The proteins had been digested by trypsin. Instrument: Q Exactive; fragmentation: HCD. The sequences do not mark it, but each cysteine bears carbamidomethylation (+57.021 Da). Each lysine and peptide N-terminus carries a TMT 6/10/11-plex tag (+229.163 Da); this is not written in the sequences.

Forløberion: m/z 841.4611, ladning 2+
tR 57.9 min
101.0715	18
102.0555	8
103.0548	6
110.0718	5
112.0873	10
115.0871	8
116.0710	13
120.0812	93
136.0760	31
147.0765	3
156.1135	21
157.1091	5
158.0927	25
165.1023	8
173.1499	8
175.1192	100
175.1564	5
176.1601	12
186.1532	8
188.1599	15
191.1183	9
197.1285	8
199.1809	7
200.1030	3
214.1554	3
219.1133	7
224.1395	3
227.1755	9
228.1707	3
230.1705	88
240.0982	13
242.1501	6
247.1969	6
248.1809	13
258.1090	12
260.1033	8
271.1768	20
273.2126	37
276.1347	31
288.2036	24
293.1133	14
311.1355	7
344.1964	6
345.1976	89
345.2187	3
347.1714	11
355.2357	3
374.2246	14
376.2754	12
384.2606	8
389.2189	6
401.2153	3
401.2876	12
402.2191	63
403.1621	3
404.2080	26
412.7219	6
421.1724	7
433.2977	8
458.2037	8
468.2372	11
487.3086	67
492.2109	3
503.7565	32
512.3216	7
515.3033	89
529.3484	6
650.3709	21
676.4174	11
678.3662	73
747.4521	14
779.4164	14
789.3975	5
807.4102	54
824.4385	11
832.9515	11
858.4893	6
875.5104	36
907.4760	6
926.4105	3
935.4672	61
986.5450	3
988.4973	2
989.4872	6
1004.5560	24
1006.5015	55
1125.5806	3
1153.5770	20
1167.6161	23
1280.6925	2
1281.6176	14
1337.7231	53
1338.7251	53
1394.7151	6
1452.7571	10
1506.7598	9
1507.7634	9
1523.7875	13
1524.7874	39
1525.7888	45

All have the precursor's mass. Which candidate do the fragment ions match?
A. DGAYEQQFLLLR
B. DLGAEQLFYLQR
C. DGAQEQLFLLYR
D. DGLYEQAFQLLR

Option: D; peptide: DGLYEQAFQLLR. Count of matched b and y ions: 9 for A, 5 for B, 5 for C and 20 for D.

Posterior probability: 99%
Interpreted peaks: 101.0715 immonium Q | 102.0555 immonium E | 112.0873 immonium R-NH3 | 120.0812 immonium F | 136.0760 immonium Y | 157.1091 y1-H2O | 158.0927 y1-NH3 | 175.1192 y1 | 191.1183 internal AF-CO | 199.1809 internal LL-CO | 200.1030 internal QA | 214.1554 internal QL-CO | 219.1133 internal AF | 227.1755 internal LL | 230.1705 intact tag | 240.0982 internal EQ-H2O | 242.1501 internal QL | 258.1090 internal EQ | 271.1768 y2-NH3 | 276.1347 internal FQ | 288.2036 y2 | 293.1133 internal YE | 345.1976 b1 | 347.1714 internal QAF | 355.2357 internal QLL | 384.2606 y3-NH3 | 389.2189 internal FQL | 401.2876 y3 | 402.2191 b2 | 403.1621 internal YEQ-H2O | 421.1724 internal YEQ | 487.3086 a3 | 492.2109 internal YEQA | 512.3216 y4-NH3 | 515.3033 b3 | 529.3484 y4 | 650.3709 a4 | 676.4174 y5 | 678.3662 b4 | 747.4521 y6 | 779.4164 a5 | 789.3975 b5-H2O | 807.4102 b5 | 832.9515 parent-NH3++ | 858.4893 y7-NH3 | 875.5104 y7 | 907.4760 a6 | 935.4672 b6 | 986.5450 y8-H2O | 988.4973 b7-H2O | 989.4872 b7-NH3 | 1004.5560 y8 | 1006.5015 b7 | 1125.5806 a8 | 1153.5770 b8 | 1167.6161 y9 | 1280.6925 y10 | 1337.7231 y11 | 1338.7251 y11 M+1 | 1394.7151 b10